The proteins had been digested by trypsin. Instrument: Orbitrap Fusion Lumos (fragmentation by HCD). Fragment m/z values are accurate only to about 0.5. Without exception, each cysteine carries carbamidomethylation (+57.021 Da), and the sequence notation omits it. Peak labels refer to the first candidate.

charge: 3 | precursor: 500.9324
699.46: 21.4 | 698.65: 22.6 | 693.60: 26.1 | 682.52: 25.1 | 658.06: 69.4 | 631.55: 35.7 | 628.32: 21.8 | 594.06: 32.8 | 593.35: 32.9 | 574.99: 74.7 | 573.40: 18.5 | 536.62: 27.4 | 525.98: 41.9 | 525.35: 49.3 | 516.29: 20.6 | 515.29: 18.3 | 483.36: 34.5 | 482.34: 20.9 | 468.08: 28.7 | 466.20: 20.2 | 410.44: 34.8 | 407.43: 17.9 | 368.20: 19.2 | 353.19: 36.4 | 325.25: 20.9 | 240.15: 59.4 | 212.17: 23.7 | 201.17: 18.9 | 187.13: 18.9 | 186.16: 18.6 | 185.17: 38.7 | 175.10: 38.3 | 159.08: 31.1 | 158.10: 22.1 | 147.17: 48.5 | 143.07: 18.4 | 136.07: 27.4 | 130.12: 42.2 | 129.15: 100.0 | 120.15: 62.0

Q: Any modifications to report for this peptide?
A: Affirmative: cyclisation to pyroglutamate on the N-terminus.

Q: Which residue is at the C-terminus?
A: Residue: lysine (K).

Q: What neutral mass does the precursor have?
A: 1499.775 Da. Working: subtract the proton mass 1.00728 from the m/z, then multiply by 3.

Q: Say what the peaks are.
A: y1+ = 147.17, y5+ = 682.52, y7++ = 468.08, y8++ = 525.35, y9++ = 574.99, y10++ = 631.55, b2+ = 240.15, b3+ = 353.19, y1-H2O+ = 129.15, y8-H2O++ = 516.29, a2+ = 212.17, a3+ = 325.25, y6++ or b7++ = 410.44, Imm-F = 120.15

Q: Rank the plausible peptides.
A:
  (-17.03)-QQLVDDHFLFKK 0.99

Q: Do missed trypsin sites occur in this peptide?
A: Number missed: 1, directly after K11.